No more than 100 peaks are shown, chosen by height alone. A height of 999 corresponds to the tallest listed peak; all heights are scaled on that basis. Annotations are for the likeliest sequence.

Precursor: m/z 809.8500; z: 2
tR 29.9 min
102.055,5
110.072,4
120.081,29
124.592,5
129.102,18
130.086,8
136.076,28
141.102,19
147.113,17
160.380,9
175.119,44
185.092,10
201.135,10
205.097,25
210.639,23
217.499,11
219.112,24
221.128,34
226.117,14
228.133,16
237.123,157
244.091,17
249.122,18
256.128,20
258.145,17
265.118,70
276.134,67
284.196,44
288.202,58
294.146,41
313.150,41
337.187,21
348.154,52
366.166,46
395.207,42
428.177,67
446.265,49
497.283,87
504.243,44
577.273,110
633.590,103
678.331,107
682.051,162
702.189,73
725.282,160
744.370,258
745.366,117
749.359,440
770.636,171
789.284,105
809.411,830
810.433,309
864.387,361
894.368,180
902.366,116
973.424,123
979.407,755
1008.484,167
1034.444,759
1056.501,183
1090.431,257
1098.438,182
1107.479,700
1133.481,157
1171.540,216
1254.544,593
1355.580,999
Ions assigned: 147.11 y1 +K; 294.15 y2 +M[Oxidation]; 789.28 y6; 902.37 y7 +L; 973.42 y8 +A; 256.13 b3 +APS; 313.15 b4 +G; 129.10 y1-H2O; 130.09 y1-NH3; 141.10 a2; 228.13 a3; 120.08 immonium F; 136.08 immonium Y
Putative peptide: APSGADFALGC[Carbamidomethyl]DYM[Oxidation]K, 0.90
Calculated mass: 1617.6803 Da | Mass error: +3.2 ppm | Intensity explained: 6% | Taxon: Chlamydomonas reinhardtii | Neutral mass: 1617.685 Da | Stretches of unproven order: A1-S3, A5-F7, G10-Y13

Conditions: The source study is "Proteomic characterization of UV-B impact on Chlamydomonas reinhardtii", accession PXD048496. Origin (species): Chlamydomonas reinhardtii. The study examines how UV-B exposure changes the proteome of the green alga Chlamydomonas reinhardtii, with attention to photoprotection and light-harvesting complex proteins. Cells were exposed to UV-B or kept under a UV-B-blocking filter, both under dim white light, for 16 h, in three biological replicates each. Proteins were proteolysed with trypsin. Data acquired on Q Exactive HF.